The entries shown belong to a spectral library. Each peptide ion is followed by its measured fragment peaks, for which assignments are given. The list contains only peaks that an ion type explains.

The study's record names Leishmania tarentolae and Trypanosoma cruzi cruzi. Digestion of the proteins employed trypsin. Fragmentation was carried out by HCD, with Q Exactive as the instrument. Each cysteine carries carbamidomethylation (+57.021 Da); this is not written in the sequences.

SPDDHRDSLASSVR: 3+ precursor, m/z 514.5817
mz:110.072 ab:27 "immonium H"
mz:112.088 ab:5 "immonium R-NH3"
mz:157.097 ab:100 "a2+"
mz:158.091 ab:9 "y1-NH3+"
mz:175.119 ab:46 "y1+"
mz:185.092 ab:48 "b2+"
mz:185.128 ab:2 "internal LA"
mz:213.087 ab:27 "internal PD"
mz:225.098 ab:2 "internal DH-CO"
mz:253.093 ab:11 "internal DH"
mz:257.160 ab:5 "y2-NH3+"
mz:274.188 ab:5 "y2+"
mz:282.108 ab:13 "b3-H2O+"
mz:294.167 ab:2 "internal HR"
mz:300.118 ab:18 "b3+"
mz:328.114 ab:23 "internal PDD"
mz:344.193 ab:3 "y3-NH3+"
mz:361.218 ab:12 "y3+"
mz:403.164 ab:4 "b7-H2O++"
mz:409.192 ab:5 "internal DHR"
mz:412.169 ab:4 "b7++"
mz:415.145 ab:14 "b4+"
mz:448.252 ab:56 "y4+"
mz:495.767 ab:3 "y9++"
mz:501.274 ab:2 "y5-H2O+"
mz:502.263 ab:4 "y5-NH3+"
mz:519.289 ab:86 "y5+"
mz:524.219 ab:6 "internal DDHR"
mz:564.300 ab:30 "y10++"
mz:613.305 ab:3 "y11-NH3++"
mz:621.813 ab:9 "y11++"
mz:632.375 ab:12 "y6+"
mz:679.328 ab:20 "y12++"
mz:719.403 ab:23 "y7+"
mz:727.853 ab:6 "y13++"
mz:816.416 ab:2 "y8-H2O+"
mz:817.404 ab:3 "y8-NH3+"
mz:834.437 ab:15 "y8+"
mz:910.370 ab:5 "b8+"
Confidence: 99%

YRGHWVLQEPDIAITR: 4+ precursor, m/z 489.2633
mz:136.076 ab:3 "immonium Y"
mz:157.133 ab:15 "internal IA-CO"
mz:158.092 ab:6 "y1-NH3+"
mz:159.092 ab:16 "immonium W"
mz:175.119 ab:34 "y1+"
mz:185.093 ab:3 "internal PD-CO"
mz:185.128 ab:8 "internal IA"
mz:213.087 ab:41 "internal PD"
mz:230.113 ab:3 "internal QE-CO"
mz:242.150 ab:12 "internal LQ"
mz:258.108 ab:9 "internal QE"
mz:259.139 ab:17 "y2-NH3+"
mz:276.167 ab:36 "y2+"
mz:324.117 ab:4 "internal EPD-H2O"
mz:342.127 ab:4 "internal EPD"
mz:350.671 ab:4 "b5++"
mz:371.192 ab:7 "internal LQE"
mz:389.250 ab:52 "y3+"
mz:400.203 ab:9 "b6++"
mz:456.745 ab:8 "b7++"
mz:460.288 ab:100 "y4+"
mz:514.253 ab:20 "b4+"
mz:520.776 ab:16 "b8++"
mz:573.368 ab:24 "y5+"
mz:585.297 ab:10 "b9++"
mz:688.399 ab:12 "y6+"
mz:700.331 ab:12 "b5+"
mz:771.400 ab:10 "a6+"
mz:785.455 ab:6 "y7+"
mz:799.403 ab:27 "b6+"
mz:884.487 ab:8 "a7+"
mz:912.480 ab:22 "b7+"
mz:1040.539 ab:9 "b8+"
mz:1169.584 ab:5 "b9+"
Confidence: 99%